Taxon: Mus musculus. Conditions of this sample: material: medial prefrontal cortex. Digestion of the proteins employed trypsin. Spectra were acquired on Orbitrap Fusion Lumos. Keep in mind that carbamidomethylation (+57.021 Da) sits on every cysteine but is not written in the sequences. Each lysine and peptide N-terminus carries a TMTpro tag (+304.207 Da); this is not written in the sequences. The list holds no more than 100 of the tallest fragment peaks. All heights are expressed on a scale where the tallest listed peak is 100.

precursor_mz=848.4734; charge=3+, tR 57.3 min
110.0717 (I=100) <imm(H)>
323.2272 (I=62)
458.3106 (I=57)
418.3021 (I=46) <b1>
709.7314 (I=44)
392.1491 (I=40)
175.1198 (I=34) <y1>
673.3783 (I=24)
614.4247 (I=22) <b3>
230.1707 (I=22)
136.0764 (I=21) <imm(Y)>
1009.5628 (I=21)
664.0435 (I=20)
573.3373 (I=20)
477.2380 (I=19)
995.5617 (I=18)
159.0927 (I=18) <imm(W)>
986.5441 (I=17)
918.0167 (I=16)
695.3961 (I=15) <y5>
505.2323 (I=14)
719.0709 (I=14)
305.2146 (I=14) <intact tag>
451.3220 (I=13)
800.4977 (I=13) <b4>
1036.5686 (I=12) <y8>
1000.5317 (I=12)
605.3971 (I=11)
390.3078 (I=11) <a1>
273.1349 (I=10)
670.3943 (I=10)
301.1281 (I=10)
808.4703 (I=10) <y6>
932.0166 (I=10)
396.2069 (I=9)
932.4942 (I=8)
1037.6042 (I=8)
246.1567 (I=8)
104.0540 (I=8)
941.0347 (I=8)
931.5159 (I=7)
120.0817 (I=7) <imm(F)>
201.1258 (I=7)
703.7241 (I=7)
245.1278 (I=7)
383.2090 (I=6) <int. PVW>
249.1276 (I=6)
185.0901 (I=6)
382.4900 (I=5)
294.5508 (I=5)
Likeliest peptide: LPVWVVEDHQEVLPFIYR
ID confidence: probable, 90%
Alternatives: none
Modified residues: only the fixed ones | Elemental formula: C116[13C]7H184N26[15N]2O30 | Monoisotopic mass: 2542.3909 Da | Matched intensity: 36% | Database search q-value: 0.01 | Observed mass: 2542.398 Da